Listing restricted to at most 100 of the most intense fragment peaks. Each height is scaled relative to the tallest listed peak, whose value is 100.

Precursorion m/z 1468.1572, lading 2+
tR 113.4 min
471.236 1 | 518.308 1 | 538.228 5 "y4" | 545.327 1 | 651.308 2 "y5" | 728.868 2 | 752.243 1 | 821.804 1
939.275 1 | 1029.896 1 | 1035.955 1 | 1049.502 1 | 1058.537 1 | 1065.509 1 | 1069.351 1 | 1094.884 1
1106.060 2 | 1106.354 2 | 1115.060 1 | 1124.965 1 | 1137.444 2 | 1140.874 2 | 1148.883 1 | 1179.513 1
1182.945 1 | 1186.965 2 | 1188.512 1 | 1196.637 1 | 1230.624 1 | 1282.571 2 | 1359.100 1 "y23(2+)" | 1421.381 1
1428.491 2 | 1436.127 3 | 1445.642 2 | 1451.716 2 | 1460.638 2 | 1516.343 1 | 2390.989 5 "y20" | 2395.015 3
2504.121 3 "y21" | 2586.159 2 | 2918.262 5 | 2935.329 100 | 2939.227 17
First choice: AFVNLPTENELTFNAEEYSDISEM[Oxidation]R, tentative, 60%; something else, tentative, 40%
Observed mass: 2934.300 Da

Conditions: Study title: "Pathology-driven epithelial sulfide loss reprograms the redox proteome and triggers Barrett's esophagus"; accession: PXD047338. Sample: Homo sapiens. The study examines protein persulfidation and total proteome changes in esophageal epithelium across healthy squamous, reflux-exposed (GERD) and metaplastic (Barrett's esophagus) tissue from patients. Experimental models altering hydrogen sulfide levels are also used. Recorded for this sample: material: esophageal biopsy. The proteins were cleaved with trypsin. These spectra were measured on timsTOF Pro 2.